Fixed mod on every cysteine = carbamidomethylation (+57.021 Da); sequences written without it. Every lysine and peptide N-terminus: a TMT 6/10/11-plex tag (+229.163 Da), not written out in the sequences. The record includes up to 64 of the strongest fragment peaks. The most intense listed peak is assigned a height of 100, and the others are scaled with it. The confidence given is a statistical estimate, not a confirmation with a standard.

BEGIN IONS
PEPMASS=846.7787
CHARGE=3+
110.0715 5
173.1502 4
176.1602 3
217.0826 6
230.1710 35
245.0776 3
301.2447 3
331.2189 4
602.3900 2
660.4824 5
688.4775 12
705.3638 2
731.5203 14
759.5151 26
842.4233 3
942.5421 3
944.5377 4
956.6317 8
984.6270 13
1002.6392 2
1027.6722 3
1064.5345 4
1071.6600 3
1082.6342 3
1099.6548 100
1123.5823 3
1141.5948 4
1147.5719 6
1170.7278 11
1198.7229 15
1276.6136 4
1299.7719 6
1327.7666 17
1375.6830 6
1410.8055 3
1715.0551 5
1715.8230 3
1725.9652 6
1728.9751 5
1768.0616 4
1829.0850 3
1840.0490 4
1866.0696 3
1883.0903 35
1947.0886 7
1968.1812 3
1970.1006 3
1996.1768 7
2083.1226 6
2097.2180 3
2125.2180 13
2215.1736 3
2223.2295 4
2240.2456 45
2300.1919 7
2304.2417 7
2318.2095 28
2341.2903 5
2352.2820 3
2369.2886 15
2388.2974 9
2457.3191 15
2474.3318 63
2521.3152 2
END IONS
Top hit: TKAPQDVEM(+15.99)KDLEDES
Certainty: 0.99
Other contenders: none
Mods: oxidation on M9
Calculated mass: 2537.3139 Da
Intensity explained: 66%
Cleavages seen: 10 of 15
Taxon: Homo sapiens
Neutral mass: 2537.314 Da
Marked peaks: 1099.6548 is b6+, 2240.2456 is b14-CH4SO+, 1883.0903 is b11-CH4SO+, 230.1710 is tag ion, 759.5151 is b3+, 1327.7666 is b8+, 1198.7229 is b7+, 2369.2886 is b15-CH4SO+, 731.5203 is a3+, 984.6270 is b5+, 2125.2180 is b13-CH4SO+, 688.4775 is b2+, 1170.7278 is a7+, 956.6317 is a5+, 1947.0886 is b11+, 2304.2417 is b14+, 1996.1768 is b12-CH4SO+, 1147.5719 is y8-CH4SO+, 1375.6830 is y10-CH4SO+, 1299.7719 is a8+, 217.0826 is y2-H2O+, 660.4824 is a2+, 1064.5345 is y7+, 1276.6136 is y9-CH4SO+, 1768.0616 is b10-CH4SO+, 331.2189 is b1+, 1715.8230 is y13-CH4SO+, 1082.6342 is b6-NH3+, 1071.6600 is a6+, 1410.8055 is b9-CH4SO+

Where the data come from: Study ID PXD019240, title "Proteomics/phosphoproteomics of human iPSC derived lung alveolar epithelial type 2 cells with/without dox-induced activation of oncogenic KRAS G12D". Origin (species): Homo sapiens. Recorded for this sample: strain: iPSC line with NKX2-1 GFP and SFTPC tdTomato reporters; material: iPSC-derived alveolar epithelial type 2 cells; genotype: doxycycline-inducible KRAS G12D in AAVS1; extract: whole proteome; tmt mix: doxycycline vs vehicle. The protein sample was treated with trypsin for digestion. Spectra were acquired on Q Exactive HF-X. Note that fragments of known charge are reported as if singly charged.